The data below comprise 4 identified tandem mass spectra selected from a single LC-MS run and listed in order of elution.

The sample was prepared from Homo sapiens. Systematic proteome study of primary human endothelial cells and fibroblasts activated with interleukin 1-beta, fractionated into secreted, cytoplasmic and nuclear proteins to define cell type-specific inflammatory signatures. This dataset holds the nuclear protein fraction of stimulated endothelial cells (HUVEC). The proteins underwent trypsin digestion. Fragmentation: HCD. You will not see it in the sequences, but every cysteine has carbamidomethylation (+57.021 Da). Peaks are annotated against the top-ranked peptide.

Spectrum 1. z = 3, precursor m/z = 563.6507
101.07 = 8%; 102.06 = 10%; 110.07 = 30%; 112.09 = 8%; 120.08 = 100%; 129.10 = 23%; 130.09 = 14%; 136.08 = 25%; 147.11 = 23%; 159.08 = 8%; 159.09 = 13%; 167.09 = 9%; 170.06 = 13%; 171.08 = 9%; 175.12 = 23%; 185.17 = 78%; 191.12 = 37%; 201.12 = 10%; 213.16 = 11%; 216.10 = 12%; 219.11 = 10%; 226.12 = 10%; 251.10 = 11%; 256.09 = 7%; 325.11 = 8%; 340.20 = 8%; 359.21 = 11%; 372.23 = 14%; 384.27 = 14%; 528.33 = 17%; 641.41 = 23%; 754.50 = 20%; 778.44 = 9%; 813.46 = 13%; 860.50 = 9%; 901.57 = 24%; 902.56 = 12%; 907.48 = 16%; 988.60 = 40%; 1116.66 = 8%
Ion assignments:
imm Q: 101.07
imm R-NH3: 112.09
imm F: 120.08
y1-H2O: 129.10
y1-NH3: 130.09
y1: 147.11
GT internal: 159.08
a2: 185.17
b2: 213.16
SQ internal: 216.10
PQ internal: 226.12
y3: 372.23
y4: 528.33
y5: 641.41
y6: 754.50
y7: 901.57
y8: 988.60
y9: 1116.66
Leading candidate: LVN[Deamidated]GTSQSFIIRPQK
Estimated confidence: high, 95%

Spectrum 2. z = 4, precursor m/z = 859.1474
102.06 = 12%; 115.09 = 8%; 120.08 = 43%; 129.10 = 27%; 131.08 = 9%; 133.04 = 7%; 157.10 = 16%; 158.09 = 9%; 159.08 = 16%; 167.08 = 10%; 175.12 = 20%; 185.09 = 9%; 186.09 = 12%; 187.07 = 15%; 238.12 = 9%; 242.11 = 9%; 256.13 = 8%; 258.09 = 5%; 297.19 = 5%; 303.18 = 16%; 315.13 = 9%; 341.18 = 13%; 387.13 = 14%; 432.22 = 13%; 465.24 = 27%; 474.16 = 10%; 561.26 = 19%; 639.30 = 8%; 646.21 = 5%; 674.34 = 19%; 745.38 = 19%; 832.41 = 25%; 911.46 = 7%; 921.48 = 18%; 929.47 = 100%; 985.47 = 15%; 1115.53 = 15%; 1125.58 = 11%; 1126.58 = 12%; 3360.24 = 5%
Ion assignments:
imm E: 102.06
imm F: 120.08
VG-CO internal: 129.10
a2: 131.08
imm C(cam): 133.04
VG internal: 157.10
y1-NH3: 158.09
b2: 159.08
SP-H2O internal: 167.08
y1: 175.12
SP internal: 185.09
GAG internal: 186.09
GE internal: 187.07
PSA-H2O internal: 238.12
b3-H2O: 242.11
PSA internal: 256.13
PC internal: 258.09
y2: 303.18
GAGE internal: 315.13
b4-H2O: 341.18
PCE internal: 387.13
y3: 432.22
y8^2: 465.24
SPCE internal: 474.16
y4: 561.26
PCESGD internal: 646.21
y5: 674.34
y6: 745.38
y7: 832.41
y8-H2O: 911.46
y8: 929.47
y10: 1115.53
b13: 1125.58
b13 M+1: 1126.58
Leading candidate: SATVKPGAVGAGEFVSPCESGDNTGEPSALEEQR
Estimated confidence: high, 90%

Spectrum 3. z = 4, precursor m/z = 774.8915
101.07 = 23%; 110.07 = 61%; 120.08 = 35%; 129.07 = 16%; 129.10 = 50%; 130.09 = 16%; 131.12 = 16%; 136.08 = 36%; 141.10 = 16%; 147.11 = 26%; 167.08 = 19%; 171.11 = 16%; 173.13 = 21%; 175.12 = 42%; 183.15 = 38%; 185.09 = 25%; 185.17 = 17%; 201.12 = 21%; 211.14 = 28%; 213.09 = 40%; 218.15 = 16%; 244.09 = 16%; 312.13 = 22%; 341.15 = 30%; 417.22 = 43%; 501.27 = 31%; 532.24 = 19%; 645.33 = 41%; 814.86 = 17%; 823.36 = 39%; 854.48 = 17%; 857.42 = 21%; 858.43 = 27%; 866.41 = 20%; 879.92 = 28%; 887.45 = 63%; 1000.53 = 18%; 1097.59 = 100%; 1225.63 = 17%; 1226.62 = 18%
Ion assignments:
imm Q: 101.07
imm H: 110.07
PS-H2O internal: 167.08
y1: 175.12
PL-CO internal: 183.15
PS internal: 185.09
PL internal: 211.14
PD internal: 213.09
DQ internal: 244.09
b3: 312.13
y3: 417.22
y4: 532.24
y5: 645.33
b15-NH3^2: 814.86
b15^2: 823.36
b16^2: 879.92
y7: 887.45
y8: 1000.53
y9: 1097.59
b22^2: 1226.62
Leading candidate: SSHSNQTNHKPSPDQIIQPLLELDQNR
Estimated confidence: high, 90%

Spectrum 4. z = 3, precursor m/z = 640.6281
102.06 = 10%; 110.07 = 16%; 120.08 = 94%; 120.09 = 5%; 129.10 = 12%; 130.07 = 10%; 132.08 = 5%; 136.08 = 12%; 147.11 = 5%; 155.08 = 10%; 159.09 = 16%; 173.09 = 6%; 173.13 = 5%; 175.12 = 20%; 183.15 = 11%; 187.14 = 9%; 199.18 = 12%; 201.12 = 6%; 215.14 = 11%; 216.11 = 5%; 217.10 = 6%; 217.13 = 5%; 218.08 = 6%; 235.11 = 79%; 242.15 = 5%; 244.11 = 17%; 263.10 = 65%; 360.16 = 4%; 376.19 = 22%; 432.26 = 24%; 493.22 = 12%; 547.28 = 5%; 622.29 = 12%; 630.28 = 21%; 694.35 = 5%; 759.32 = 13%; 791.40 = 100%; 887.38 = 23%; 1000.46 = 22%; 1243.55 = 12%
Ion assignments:
imm E: 102.06
imm H: 110.07
imm F: 120.08
AT-H2O internal: 155.08
imm W: 159.09
AT internal: 173.09
y1: 175.12
TL-CO internal: 187.14
TL internal: 215.14
GW-CO internal: 216.11
a2: 235.11
LQ internal: 242.15
GW internal: 244.11
b2: 263.10
y4: 493.22
y10^2: 622.29
y5: 630.28
y6: 759.32
y7: 887.38
y8: 1000.46
y10: 1243.55
Leading candidate: N[Deamidated]FEATLGWLQEHACSR
Estimated confidence: very high, 99%